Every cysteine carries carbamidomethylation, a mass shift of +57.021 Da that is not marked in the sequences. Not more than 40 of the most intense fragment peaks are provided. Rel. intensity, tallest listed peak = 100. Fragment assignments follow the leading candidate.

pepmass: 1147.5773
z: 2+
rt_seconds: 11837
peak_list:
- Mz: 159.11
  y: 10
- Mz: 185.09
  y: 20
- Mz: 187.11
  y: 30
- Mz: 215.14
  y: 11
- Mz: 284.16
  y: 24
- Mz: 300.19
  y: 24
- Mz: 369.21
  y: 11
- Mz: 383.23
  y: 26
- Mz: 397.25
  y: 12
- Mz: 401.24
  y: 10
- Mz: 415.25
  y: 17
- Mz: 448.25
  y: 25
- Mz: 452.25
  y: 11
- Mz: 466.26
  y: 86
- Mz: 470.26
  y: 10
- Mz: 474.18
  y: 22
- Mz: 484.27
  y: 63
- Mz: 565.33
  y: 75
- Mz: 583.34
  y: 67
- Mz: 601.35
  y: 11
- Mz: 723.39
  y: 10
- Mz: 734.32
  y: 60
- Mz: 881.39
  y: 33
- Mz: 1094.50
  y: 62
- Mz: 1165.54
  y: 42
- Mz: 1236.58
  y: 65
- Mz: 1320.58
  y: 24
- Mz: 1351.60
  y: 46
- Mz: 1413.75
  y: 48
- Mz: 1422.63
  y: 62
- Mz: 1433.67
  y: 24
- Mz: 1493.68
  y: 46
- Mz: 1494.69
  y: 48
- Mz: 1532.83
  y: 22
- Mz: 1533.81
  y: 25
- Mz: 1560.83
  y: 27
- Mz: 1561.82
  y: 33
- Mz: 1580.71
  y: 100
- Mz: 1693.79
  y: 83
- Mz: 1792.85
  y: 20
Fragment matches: 159.11 a(2) | 185.09 internal PS | 187.11 b(2) | 215.14 internal IT | 300.19 b(3) | 383.23 b(4)-H2O | 401.24 b(4) | 415.25 internal VITT | 474.18 internal PSSSD | 484.27 b(5)-H2O | 583.34 b(6)-H2O | 601.35 b(6) | 734.32 y(7) | 881.39 y(8) | 1094.50 y(10) | 1165.54 y(11) | 1236.58 y(12) | 1351.60 y(13) | 1413.75 b(15) | 1422.63 y(14) | 1493.68 y(15) | 1494.69 y(15) isotope | 1532.83 a(16) | 1560.83 b(16) | 1561.82 b(16) isotope | 1693.79 y(17) | 1792.85 y(18)
Match: SVITTVVTAADAAGRFPSSSDLE, secure, 99%
Calculated monoisotopic mass: 2293.1438 Da
Error: -1.6 ppm
Bonds covered: 13 of 22
Specificity: one end was not made by the enzyme
Residues the ladder does not order: S1-V2, V7-T8, G14-R15, P17-E23

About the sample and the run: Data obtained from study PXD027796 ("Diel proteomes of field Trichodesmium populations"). The sample: organism: Trichodesmium; material: colonies of mixed morphology; setting: open ocean surface, subtropical Atlantic; extract: SDS protein extract, tryptic digest. The proteins had been digested by trypsin. The instrument in this experiment was Q Exactive HF.